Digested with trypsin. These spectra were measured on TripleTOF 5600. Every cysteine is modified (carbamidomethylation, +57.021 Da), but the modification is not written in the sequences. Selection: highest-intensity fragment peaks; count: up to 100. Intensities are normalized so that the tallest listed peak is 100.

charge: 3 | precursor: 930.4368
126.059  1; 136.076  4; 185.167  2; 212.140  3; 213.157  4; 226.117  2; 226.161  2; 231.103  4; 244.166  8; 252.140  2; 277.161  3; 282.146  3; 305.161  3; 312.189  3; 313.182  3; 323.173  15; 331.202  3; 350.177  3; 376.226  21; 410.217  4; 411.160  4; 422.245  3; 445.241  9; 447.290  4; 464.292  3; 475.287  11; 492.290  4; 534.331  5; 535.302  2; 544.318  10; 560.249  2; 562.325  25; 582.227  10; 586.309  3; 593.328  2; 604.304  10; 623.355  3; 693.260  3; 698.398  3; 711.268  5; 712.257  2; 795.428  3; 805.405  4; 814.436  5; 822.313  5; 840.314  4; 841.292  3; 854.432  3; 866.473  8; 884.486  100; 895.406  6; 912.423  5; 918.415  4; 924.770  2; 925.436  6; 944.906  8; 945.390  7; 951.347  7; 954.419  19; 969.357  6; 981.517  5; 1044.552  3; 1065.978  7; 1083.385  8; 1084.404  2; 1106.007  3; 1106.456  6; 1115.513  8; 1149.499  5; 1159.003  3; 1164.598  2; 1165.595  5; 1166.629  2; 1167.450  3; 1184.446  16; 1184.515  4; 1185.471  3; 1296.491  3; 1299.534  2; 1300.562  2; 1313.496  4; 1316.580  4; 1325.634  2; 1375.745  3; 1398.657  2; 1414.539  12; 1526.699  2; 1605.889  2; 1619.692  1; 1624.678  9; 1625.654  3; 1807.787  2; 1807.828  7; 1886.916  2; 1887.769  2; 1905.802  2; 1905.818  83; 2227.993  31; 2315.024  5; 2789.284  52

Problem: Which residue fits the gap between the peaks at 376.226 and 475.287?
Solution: The peaks are 99.061 apart, matching valine (V) with residue mass 99.068.

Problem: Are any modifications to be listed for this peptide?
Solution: Yes, this peptide has phosphorylation on S23.

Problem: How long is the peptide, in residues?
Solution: Its length is 25 residues.

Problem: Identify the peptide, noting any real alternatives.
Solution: VLYVSPPQPPSPITETNEEEGNS(ph)PK
Posterior probability: 99%

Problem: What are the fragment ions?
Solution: 136.076 [Imm-Y], 185.167 [a2], 213.157 [b2], 226.117 [int(PQ)], 244.166 [y2], 282.146 [int(SPP)], 313.182 [y3-H3PO4], 323.173 [int(PPQ)], 376.226 [b3], 411.160 [y3], 475.287 [b4], 534.331 [a5], 544.318 [b5-H2O], 562.325 [b5], 582.227 [y5], 593.328 [int(PPSPIT)], 693.260 [y6-H2O], 711.268 [y6], 822.313 [y7-H2O], 840.314 [y7], 866.473 [b8-H2O], 884.486 [b8], 924.770 [p-NH3+++], 944.906 [y17-NH3++], 951.347 [y8-H2O], 969.357 [y8], 1065.978 [y19++], 1083.385 [y9], 1149.499 [y21-NH3++], 1184.446 [y10], 1313.496 [y11], 1316.580 [y12-H3PO4], 1375.745 [b13], 1414.539 [y12], 1526.699 [y14-H3PO4], 1624.678 [y14], 1807.828 [y17-H3PO4], 1887.769 [y17-H2O], 1905.818 [y17], 2227.993 [y20], 2315.024 [y21], 2789.284 [p]

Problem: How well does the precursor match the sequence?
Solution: The m/z should be 930.4354 in theory, so the error is +1.5 ppm.

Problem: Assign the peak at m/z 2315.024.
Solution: The ion y21 gives the peak at m/z 2315.024; it corresponds to the last 21 residues (SPPQPPSPITETNEEEGNSPK), charge 1+.

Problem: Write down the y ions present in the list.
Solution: y2, y3, y5, y6, y7, y8, y9, y10, y11, y12, y14, y17, y19, y20 and y21.

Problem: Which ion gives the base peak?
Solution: At m/z 884.486: b8, corresponding to the first 8 residues (VLYVSPPQ), charge 1+.